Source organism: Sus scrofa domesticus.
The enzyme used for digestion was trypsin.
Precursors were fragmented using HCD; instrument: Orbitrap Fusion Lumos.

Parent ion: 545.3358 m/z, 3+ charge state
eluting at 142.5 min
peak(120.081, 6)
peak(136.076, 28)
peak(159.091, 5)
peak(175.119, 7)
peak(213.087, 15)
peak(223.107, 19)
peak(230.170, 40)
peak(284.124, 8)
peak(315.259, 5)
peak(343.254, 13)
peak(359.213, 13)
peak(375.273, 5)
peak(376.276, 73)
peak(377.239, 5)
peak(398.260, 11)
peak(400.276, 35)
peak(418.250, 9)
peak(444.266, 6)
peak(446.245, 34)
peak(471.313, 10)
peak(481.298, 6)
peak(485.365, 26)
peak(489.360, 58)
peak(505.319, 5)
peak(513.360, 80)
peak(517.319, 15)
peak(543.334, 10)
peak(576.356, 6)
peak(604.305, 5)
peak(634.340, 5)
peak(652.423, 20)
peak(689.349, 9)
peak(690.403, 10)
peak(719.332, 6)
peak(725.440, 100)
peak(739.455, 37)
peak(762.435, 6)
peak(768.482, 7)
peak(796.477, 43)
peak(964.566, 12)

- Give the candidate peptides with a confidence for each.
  {"[TMT6plex]-LGIPDAVSYIK[TMT6plex]": 0.99}

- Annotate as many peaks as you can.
  immonium Y at 136.08, PD internal at 213.09, tag ion at 230.17, PDA internal at 284.12, a1 at 315.26, b1 at 343.25, y1 at 376.28, b2 at 400.28, a3 at 485.37, y2 at 489.36, b3 at 513.36, y3 at 652.42, b5 at 725.44, y4 at 739.46, a6 at 768.48, b6 at 796.48, b8-H2O at 964.57